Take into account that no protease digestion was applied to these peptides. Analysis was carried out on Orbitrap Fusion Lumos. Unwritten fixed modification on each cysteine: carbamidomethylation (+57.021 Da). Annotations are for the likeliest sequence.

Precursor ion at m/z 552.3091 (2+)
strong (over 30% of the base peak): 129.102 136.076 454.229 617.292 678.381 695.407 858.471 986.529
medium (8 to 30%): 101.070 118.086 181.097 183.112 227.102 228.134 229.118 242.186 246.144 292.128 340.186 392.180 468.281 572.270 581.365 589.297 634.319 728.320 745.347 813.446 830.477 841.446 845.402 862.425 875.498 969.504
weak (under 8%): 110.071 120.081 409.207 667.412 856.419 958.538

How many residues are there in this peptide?
9 residues.

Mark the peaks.
118.086 is y1, 246.144 is y2, 409.207 is y3, 862.425 is y7, 242.186 is b2, 468.281 is b4, 581.365 is b5, 695.407 is b6, 858.471 is b7, 986.529 is b8, 228.134 is y2-H2O, 229.118 is y2-NH3, 392.180 is y3-NH3, 845.402 is y7-NH3, 678.381 is b6-NH3, 841.446 is b7-NH3, 969.504 is b8-NH3, 667.412 is a6, 830.477 is a7, 958.538 is a8, 227.102 is internal-PE, 292.128 is internal-YQ, 340.186 is internal-LPE, 454.229 is internal-PELN, 617.292 is internal-PELNY, 745.347 is internal-PELNYQ, 101.070 is immonium Q, 136.076 is immonium Y

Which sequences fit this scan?
KLPELNYQV
Match probability: 99%

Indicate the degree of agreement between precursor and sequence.
m/z calculated: 552.3084. Resulting error: +1.3 ppm.

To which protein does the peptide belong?
Signal transducer and activator of transcription 4 (STAT4, Q14765, Homo sapiens), residues 349 to 357.

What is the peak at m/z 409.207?
You are looking at y3 at m/z 409.207, which corresponds to the last 3 residues (YQV), charge 1+.

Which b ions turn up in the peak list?
b2, b4, b5, b6, b7 and b8.